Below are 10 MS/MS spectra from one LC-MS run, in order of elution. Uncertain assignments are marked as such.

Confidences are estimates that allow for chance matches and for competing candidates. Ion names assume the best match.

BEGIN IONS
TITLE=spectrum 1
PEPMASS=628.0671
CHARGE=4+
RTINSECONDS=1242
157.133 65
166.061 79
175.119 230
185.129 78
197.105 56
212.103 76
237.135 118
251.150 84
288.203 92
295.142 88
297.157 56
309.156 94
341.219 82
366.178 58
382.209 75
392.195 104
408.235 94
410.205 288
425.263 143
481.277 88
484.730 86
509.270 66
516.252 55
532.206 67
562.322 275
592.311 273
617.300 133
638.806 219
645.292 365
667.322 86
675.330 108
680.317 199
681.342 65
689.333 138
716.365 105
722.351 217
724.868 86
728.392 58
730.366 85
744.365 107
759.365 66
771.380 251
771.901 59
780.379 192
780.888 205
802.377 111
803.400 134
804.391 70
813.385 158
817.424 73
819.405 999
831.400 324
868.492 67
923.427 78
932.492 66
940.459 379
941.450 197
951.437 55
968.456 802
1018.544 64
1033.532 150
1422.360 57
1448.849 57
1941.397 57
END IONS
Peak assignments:
* 819.405 = y6
* 968.456 = b9
* 940.459 = a9
* 645.292 = b6
* 831.400 = b8
* 410.205 = y6++
* 562.322 = y4
* 175.119 = y1
* 638.806 = b12++
* 722.351 = y5
* 780.888 = b15-H2O++ 13C
* 680.317 = b13-H2O++
* 780.379 = b15-H2O++
* 813.385 = b8-H2O
* 1033.532 = y8
* 425.263 = y3
* 689.333 = b13++
* 803.400 = a8
* 617.300 = a6
* 802.377 = y6-NH3
* 744.365 = b7
* 716.365 = a7
* 408.235 = y3-NH3
* 309.156 = int PPN
* 288.203 = y2
* 484.730 = b9++
* 251.150 = int HI
* 212.103 = int PN
* 532.206 = int PC[Carbamidomethyl]HH
* 509.270 = int PPNTV
* 932.492 = y7
* 951.437 = b9-NH3
* 516.252 = b5
Top candidate: RANSSEVSHPPNTVTIPC[Carbamidomethyl]HHIR - almost certain, 99%
Protein: Woronin body major protein (MMYC01_210420, A0A175VPL2)
Protein positions: 237-258

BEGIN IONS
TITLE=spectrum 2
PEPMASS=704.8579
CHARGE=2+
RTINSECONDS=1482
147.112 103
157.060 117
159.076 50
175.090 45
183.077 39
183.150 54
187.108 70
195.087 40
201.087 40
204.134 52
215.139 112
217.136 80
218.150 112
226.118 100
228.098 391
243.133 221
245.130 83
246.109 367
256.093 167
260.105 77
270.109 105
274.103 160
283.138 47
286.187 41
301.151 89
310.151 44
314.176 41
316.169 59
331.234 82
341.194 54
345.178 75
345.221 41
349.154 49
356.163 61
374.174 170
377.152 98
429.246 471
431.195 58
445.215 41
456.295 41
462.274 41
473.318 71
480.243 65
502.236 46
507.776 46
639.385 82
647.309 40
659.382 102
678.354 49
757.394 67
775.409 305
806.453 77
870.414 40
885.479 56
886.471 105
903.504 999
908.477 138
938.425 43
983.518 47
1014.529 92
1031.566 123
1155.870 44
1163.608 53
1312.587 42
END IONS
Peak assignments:
* 903.504 = y8
* 228.098 = b3-H2O
* 246.109 = b3
* 1031.566 = y9
* 157.060 = b2-H2O
* 886.471 = y8-NH3
* 147.112 = y1
* 659.382 = y6
* 226.118 = int QP
* 377.152 = b4
* 1014.529 = y9-NH3
* 245.130 = int PF
* 260.105 = int MQ
* 806.453 = y7
* 473.318 = y4
* 431.195 = int PFGE
* 159.076 = int SA
* 349.154 = a4
* 507.776 = y9-NH3++
* 456.295 = y4-NH3
* 286.187 = y2-NH3
* 201.087 = int EA
* 183.077 = int EA-H2O
Top candidate: SSAMQPFGEAVRK via the M+1 peak - almost certain, 99%
Protein: nitric oxide dioxygenase (MMYC01_207155, A0A175W1X2)
Protein positions: 320-332

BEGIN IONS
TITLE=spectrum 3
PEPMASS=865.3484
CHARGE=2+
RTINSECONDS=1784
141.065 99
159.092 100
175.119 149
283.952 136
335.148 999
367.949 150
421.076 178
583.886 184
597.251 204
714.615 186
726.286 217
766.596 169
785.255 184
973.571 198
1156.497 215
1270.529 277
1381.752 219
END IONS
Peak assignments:
* 335.148 = y2
* 1270.529 = y10
* 726.286 = y5
* 1156.497 = y9
* 597.251 = y4
* 175.119 = y1
Top candidate: ANNC[Carbamidomethyl]NSETLEFDC[Carbamidomethyl]R - highly likely, 90%
Protein: DUF7707 domain-containing protein (MMYC01_202339, A0A175WFM6)
Protein positions: 55-68

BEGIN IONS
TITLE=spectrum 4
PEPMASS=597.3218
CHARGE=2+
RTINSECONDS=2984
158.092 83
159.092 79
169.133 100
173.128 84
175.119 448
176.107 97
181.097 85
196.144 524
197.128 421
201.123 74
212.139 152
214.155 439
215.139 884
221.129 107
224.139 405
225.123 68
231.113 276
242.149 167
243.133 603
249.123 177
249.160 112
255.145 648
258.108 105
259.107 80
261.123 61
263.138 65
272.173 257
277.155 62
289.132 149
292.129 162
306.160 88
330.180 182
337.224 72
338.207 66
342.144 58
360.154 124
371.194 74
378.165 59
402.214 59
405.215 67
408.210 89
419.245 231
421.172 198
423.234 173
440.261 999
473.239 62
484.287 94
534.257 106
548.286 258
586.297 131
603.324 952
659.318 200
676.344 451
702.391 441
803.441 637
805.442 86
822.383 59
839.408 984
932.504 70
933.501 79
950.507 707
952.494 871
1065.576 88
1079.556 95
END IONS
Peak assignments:
* 440.261 = y4
* 603.324 = y5
* 215.139 = a2
* 950.507 = y8
* 255.145 = y2-NH3
* 803.441 = y7
* 243.133 = b2
* 175.119 = y1
* 702.391 = y6
* 231.113 = int FT-H2O
* 272.173 = y2
* 249.123 = int FT
* 423.234 = y4-NH3
* 586.297 = y5-NH3
* 360.154 = int EFT-H2O
* 221.129 = int FT-CO
* 1079.556 = y9
* 173.128 = int TV-CO
* 158.092 = y1-NH3
* 933.501 = y8-H2O 13C
* 201.123 = int TV
* 932.504 = y8-H2O
* 225.123 = b2-H2O
* 263.138 = int VY
* 473.239 = b4-H2O
* 261.123 = int YP
* 378.165 = int EFT
Top candidate: LEFTVYPAPR via the M+1 peak - almost certain, 99%
Protein: Tubulin alpha chain (MMYC01_205022, A0A175W120)
Protein positions: 168-177

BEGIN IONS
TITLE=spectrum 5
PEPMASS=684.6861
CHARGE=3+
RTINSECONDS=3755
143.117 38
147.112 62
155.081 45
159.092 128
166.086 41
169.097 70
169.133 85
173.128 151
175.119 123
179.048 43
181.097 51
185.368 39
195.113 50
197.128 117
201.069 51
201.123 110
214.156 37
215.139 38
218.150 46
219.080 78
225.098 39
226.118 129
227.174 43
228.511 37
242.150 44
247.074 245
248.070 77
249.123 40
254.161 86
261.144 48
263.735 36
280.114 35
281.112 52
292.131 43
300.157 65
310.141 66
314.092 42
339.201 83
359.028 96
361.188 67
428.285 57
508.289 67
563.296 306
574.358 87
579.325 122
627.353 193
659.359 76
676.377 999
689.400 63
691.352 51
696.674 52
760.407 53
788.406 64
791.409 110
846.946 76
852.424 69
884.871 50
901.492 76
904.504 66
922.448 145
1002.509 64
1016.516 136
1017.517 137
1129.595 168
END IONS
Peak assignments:
* 676.377 = y6
* 563.296 = int PRPPD
* 247.074 = b2
* 1129.595 = y10
* 922.448 = b8
* 226.118 = int PAG
* 175.119 = y1
* 579.325 = y5
* 791.409 = y7
* 339.201 = int PQL
* 219.080 = a2
* 659.359 = y6-NH3
* 508.289 = y4
* 904.504 = y8
* 310.141 = int PPD
* 292.131 = int AGY
Top candidate: MDIPRPPDPQLDPAGYLR via the M+1 peak - highly likely, 90%
Protein: Uracil catabolism protein 4 (MMYC01_209440, A0A175VRQ6)
Protein positions: 79-96

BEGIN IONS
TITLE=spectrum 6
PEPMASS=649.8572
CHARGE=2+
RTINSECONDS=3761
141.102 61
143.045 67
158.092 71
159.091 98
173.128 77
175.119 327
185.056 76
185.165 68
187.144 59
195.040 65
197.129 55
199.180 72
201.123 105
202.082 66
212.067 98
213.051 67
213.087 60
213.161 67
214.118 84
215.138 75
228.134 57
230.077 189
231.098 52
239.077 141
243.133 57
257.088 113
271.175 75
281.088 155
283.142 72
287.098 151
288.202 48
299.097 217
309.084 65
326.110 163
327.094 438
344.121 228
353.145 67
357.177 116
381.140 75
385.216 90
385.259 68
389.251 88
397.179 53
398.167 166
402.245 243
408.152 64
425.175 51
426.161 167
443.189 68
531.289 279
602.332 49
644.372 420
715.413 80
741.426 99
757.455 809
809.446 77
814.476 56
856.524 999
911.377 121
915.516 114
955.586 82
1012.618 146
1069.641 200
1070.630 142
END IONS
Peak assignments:
* 856.524 = y7
* 757.455 = y6
* 327.094 = b4-NH3
* 644.372 = y5
* 175.119 = y1
* 531.289 = y4
* 402.245 = y3
* 344.121 = b4
* 1069.641 = y10
* 230.077 = b2
* 426.161 = b5-NH3
* 326.110 = b4-H2O
* 287.098 = b3
* 1012.618 = y9
* 357.177 = int LEN
* 212.067 = b2-H2O
* 385.216 = y3-NH3
* 214.118 = int GGV
* 955.586 = y8
* 271.175 = y2-NH3
* 215.138 = int LE-CO
* 158.092 = y1-NH3
* 185.165 = int VL-CO
* 443.189 = b5
* 213.161 = int VL
* 213.051 = b2-NH3
* 202.082 = a2
* 243.133 = int LE
* 228.134 = int NL
* 425.175 = b5-H2O
* 288.202 = y2
Top candidate: DNGGVVLLENLR - almost certain, 99%
Protein: Phosphoglycerate kinase (MMYC01_206016, A0A175W3X8)
Protein positions: 112-123

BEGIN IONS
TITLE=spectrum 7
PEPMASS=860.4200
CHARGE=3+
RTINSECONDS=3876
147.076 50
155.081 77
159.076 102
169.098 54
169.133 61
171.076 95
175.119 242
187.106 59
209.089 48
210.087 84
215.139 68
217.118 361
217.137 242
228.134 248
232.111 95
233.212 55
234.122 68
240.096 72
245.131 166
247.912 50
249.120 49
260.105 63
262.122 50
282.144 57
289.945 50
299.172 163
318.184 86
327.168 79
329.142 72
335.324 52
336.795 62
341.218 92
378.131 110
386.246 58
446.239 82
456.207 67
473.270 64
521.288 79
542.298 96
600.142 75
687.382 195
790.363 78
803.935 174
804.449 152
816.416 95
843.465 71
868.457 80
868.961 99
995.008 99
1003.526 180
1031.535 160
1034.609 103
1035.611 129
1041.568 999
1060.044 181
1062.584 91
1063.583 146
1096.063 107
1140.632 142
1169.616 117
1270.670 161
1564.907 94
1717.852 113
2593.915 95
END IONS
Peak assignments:
* 1041.568 = y9
* 175.119 = y1
* 687.382 = y6
* 1140.632 = y10
* 378.131 = int FDD
* 159.076 = b2
* 816.416 = y7
* 341.218 = int NLL
* 521.288 = y9++
* 329.142 = b4-H2O
Top candidate: ASSTC[Carbamidomethyl]VLNFDDVEVPKENLLGDR via the M+1 peak - highly likely, 90%
Protein: Short/branched chain specific acyl-CoA dehydrogenase, mitochondrial (MMYC01_203943, A0A175WAP7)
Protein positions: 263-285

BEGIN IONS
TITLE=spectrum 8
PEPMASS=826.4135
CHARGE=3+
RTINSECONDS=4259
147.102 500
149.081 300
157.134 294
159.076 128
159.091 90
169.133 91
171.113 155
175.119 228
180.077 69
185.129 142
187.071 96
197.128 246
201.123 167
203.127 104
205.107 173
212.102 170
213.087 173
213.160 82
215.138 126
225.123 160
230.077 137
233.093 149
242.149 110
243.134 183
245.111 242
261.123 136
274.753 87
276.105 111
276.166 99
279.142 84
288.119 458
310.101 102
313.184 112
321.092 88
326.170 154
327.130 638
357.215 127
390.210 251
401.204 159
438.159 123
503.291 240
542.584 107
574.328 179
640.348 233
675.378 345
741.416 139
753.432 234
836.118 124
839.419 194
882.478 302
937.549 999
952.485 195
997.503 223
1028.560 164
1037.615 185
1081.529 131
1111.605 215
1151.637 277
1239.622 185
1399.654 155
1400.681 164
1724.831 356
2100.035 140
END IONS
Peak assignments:
* 327.130 = int PND
* 1724.831 = y14
* 882.478 = y7
* 157.134 = a2
* 390.210 = y3
* 503.291 = y4
* 753.432 = y6
* 640.348 = y5
* 175.119 = y1
* 997.503 = y8
* 1239.622 = y10
* 1399.654 = y11
* 326.170 = int DLP
* 185.129 = b2
* 313.184 = b3
* 276.166 = y2
Top candidate: ALQPNDLPDLC[Carbamidomethyl]ELDELHLNTR via the M+1 peak - almost certain, 98%
Protein: Lysine acetyltransferase (MMYC01_209029, A0A175VSM6)
Protein positions: 202-222

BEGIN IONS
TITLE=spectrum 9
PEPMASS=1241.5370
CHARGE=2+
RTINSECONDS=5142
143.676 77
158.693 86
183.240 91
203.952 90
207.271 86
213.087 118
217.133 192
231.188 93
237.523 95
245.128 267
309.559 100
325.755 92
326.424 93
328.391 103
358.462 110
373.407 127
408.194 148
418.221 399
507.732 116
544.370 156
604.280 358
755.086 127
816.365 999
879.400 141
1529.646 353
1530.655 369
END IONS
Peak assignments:
* 816.365 = y7
* 418.221 = y3
* 1530.655 = y13 13C
* 604.280 = y5
* 1529.646 = y13
* 245.128 = int PF
* 217.133 = int PF-CO
* 408.194 = int PFY
* 213.087 = int DP
Top candidate: LETSDPFYPSPWMDPDADGWR - about even, 60%; none of these - about even, 40%

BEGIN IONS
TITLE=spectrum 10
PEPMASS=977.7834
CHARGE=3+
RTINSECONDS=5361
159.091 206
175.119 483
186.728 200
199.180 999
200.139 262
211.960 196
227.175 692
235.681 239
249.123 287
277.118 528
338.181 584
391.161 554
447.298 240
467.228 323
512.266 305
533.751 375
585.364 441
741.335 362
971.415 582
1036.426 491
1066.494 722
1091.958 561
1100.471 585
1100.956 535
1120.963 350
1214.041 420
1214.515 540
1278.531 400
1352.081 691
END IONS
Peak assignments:
* 199.180 = a2
* 1066.494 = y8
* 227.175 = b2
* 1352.081 = y20++
* 1100.471 = y16++
* 338.181 = y2
* 971.415 = y14++
* 1091.958 = y16-NH3++
* 391.161 = int FEN
* 277.118 = int FE
* 175.119 = y1
* 1214.041 = y18++
* 1278.531 = y19++
* 533.751 = y8++
* 467.228 = y3
* 249.123 = int FE-CO
* 159.091 = immonium W
Top candidate: LIFENIQ[Deamidated]EWWEQMDEGQREEYR via the M+2 peak - about even, 45%; LIFENIQEWWEQ[Deamidated]MDEGQREEYR via the M+2 peak - less likely, 20%; LIFEN[Deamidated]IQEWWEQMDEGQREEYR via the M+2 peak - less likely, 15%; LIFENIQEWWEQMDEGQREEYR via the M+3 peak - less likely, 5%
Protein: ATP-dependent RNA helicase DDX42 (MMYC01_200648, A0A175WGF8)
Protein positions: 532-553

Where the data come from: Sample species: Madurella mycetomatis. Recorded for this sample: strain: MM55; material: mycelia; treatment: iron limitation; time: 7 days; medium: iron-deplete yeast nitrogen base with glucose and glutamine, pH 6.5; extract: SDS lysate, FASP tryptic digest. The proteins had been digested by trypsin. Instrument and fragmentation method: Q Exactive, HCD.